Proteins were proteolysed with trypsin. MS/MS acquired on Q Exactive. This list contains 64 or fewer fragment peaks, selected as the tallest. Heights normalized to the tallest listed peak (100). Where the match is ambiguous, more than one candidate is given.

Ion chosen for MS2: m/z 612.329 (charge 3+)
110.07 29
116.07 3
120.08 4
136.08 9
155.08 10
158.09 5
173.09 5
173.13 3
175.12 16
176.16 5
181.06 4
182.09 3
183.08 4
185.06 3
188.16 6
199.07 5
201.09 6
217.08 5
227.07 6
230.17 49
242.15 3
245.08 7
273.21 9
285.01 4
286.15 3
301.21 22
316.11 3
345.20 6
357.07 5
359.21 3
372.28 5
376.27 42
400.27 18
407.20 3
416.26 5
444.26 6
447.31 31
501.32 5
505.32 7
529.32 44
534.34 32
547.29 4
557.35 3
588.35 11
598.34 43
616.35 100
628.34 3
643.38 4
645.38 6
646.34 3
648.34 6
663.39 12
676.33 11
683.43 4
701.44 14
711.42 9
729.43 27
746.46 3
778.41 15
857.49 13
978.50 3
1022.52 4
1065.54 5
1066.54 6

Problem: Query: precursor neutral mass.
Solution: From (m/z − 1.00728) × 3 we get 1833.965 Da.

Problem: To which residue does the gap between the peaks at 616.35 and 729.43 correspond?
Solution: That is a gap of 113.08, so it matches leucine or isoleucine (L/I) (residue mass 113.08).

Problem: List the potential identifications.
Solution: [+229.1629]-AVESIQAEDESAK[+229.1629] (99%)

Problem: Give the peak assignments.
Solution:
internal AE-CO 173.09
internal AE-H2O 183.08
internal ES-H2O 199.07
internal AE 201.09
internal ES 217.08
internal ED-H2O 227.07
whole tag 230.17
internal IQ 242.15
internal ED 245.08
a_1+ 273.21
b_1+ 301.21
internal AED 316.11
a_2+ 372.28
y_1+ 376.27
b_2+ 400.27
y_2+ 447.31
a_3+ 501.32
b_3+ 529.32
y_3+ 534.34
a_4+ 588.35
b_4-H2O+ 598.34
b_4+ 616.35
y_4-H2O+ 645.38
y_4+ 663.39
a_5+ 701.44
b_5-H2O+ 711.42
b_5+ 729.43
y_5+ 778.41
b_6+ 857.49
y_7+ 978.50

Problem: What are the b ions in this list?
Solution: b1, b2, b3, b4, b5 and b6.

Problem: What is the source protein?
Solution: E3 ubiquitin-protein transferase MAEA (MAEA, Q7L5Y9), residues 85 to 97.